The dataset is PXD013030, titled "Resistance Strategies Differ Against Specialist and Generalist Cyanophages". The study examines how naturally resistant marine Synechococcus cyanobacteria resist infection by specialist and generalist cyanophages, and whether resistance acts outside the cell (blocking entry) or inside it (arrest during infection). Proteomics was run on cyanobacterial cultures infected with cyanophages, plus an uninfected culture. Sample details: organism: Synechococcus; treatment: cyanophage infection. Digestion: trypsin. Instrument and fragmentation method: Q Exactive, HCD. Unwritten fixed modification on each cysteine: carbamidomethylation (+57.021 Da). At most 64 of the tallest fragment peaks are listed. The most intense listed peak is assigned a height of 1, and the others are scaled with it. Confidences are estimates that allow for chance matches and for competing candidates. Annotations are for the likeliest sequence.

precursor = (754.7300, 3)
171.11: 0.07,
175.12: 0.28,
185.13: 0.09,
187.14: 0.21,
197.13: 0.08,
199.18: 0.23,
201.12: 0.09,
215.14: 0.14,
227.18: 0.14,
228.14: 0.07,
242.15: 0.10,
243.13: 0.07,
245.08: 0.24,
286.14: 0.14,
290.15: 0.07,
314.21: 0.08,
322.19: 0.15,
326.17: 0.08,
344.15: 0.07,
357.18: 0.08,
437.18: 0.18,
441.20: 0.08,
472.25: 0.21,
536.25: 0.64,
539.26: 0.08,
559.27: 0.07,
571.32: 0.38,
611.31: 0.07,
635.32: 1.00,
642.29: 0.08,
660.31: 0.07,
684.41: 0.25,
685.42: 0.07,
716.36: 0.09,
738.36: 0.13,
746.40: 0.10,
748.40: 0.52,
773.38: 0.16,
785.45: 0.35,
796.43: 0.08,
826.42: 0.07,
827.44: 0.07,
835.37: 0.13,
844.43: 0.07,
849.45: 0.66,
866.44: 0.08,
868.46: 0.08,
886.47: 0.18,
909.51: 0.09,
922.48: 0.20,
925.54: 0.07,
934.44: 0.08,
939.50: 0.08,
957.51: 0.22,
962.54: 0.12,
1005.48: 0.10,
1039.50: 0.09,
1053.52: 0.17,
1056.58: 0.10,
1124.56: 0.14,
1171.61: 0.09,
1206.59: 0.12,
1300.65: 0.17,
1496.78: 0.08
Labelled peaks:
  175.12 y1
  290.15 y2
  437.18 y3
  536.25 y4
  635.32 y5
  748.40 y6
  849.45 y7
  962.54 y8
  1206.59 y10
  227.18 b2
  314.21 b3
  716.36 b6
  773.38 b7
  886.47 b8
  957.51 b9
  1056.58 b10
  1171.61 b11
  1300.65 b12
  472.25 y4-CH4SO
  571.32 y5-CH4SO
  684.41 y6-CH4SO
  785.45 y7-CH4SO
  868.46 b8-H2O
  939.50 b9-H2O
  1496.78 b14-H2O
  199.18 a2
  171.11 internal LG
  185.13 internal LA
  187.14 internal LT-CO
  197.13 internal LT-H2O
  201.12 internal LS
  215.14 internal LT
  242.15 internal GLA
  243.13 internal EL
  245.08 internal DE
  286.14 internal AVD
  344.15 internal VDE
Putative IDs:
1. ILSECLGLAVDELTIVVM[+15.9949]DR [confident, 99%]
Molecular formula: C97H168N24O33S2 | Precursor error: +1.5 ppm | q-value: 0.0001 | Neutral mass: 2261.168 Da | Order not fixed by the main ion series: E4-L6
Probably co-isolated: VDGLAMALAVMDFR, charge 2, m/z 754.89; its peaks: y2 322.19, y6 738.36, y8 922.48, y9 1053.52, y10 1124.56